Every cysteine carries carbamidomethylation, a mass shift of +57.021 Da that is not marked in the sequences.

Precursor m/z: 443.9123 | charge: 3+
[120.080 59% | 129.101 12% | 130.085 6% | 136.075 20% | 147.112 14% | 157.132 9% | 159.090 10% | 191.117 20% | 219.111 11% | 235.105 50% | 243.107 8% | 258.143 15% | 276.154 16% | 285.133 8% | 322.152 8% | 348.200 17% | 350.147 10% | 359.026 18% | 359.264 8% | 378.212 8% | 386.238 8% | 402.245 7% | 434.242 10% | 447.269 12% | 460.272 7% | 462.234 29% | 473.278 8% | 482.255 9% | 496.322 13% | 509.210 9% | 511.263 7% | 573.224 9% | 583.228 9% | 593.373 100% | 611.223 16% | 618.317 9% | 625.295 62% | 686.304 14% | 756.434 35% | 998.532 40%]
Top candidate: FALNQYPHLVK [99%]
PTMs: none
Chemical formula: C64H96N16O15
Calculated monoisotopic mass: 1328.7241 Da
Explained intensity: 53%
Backbone bonds with an ion: 7 of 10
Observed mass: 1328.715 Da
Residues the ladder does not order: F1-A2, N4-Q5, L9-V10
Matched peaks:
mz,ion
593.373,y5
120.080,imm(F)
998.532,y8
756.434,y6
191.117,a2
136.075,imm(Y)
348.200,int(PHL)
147.112,y1
496.322,y4
129.101,y1-H2O
447.269,int(PHLV)
219.111,b2
434.242,y7-NH3 2+
359.264,y3
243.107,int(NQ)
511.263,int(YPHL)
130.085,y1-NH3

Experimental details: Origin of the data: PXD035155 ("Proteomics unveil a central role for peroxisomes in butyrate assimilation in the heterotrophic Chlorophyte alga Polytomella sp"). The biological material was derived from Polytomella sp. SAG 198.80. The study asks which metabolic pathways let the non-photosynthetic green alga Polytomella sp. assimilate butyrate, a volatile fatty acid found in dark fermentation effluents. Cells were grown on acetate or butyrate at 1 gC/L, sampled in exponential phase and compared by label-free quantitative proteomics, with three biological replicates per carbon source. Protease for the digest: trypsin. Mass spectrometer: Q Exactive HF.